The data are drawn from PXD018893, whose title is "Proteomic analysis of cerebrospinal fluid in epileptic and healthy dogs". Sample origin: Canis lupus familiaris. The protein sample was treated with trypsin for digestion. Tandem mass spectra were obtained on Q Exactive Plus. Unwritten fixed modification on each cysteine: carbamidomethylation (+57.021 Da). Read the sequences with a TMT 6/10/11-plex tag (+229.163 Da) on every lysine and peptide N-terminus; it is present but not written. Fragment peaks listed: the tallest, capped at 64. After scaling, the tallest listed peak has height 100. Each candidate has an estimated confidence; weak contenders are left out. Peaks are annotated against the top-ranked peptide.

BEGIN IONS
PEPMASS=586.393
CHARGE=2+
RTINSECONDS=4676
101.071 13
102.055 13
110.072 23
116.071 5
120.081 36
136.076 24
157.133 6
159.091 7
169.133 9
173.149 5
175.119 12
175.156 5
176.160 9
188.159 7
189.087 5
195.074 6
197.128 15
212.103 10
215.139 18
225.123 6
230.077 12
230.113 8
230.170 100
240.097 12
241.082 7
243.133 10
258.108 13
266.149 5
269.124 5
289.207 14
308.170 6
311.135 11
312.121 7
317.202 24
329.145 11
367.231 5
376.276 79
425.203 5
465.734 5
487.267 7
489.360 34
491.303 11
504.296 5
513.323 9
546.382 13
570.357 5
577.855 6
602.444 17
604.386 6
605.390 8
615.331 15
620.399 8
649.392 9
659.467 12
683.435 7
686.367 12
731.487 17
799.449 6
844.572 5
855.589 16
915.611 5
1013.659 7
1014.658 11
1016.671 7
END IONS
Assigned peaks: 230.170 (whole tag), 289.207 (a1), 317.202 (b1), 367.231 (PVLG internal), 376.276 (y1), 489.360 (y2), 513.323 (b3), 546.382 (y3), 659.467 (y4), 683.435 (b5), 855.589 (y6)
Assignment: SPVLGLK (0.98)
Chemical formula: C49[13C]8H100N10[15N]2O13 | Calculated mass: 1170.7742 Da | Explained intensity: 38% | Backbone bonds with an ion: 5 of 6 | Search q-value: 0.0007 | Measured neutral mass: 1170.771 Da | Termini: one end was not made by the enzyme | Order taken from the database: P2-V3